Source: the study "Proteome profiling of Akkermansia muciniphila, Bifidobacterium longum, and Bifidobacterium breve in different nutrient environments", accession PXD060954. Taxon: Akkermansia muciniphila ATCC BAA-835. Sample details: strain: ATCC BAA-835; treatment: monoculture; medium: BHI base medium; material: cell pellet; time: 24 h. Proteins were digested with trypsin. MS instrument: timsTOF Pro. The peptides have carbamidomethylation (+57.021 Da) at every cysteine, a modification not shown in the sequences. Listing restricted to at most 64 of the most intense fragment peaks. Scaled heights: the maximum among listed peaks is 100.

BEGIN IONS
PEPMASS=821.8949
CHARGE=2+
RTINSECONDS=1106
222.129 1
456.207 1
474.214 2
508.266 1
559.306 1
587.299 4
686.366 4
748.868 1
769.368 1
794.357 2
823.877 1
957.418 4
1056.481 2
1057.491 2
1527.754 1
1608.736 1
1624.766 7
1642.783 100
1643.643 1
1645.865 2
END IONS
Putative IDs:
1) DKTEIVYNGDWFR: 0.99
Monoisotopic mass: 1641.7787 Da
Backbone bonds with an ion: 6 of 12
Protein's organism: Akkermansia muciniphila
Explained peaks: 1642.78: prec | 587.30: b(5) | 957.42: y(7) | 686.37: b(6) | 474.21: b(4) | 1056.48: y(8) | 794.36: y(6) | 1527.75: y(12) | 559.31: a(5) | 456.21: b(4)-H2O | 508.27: y(3)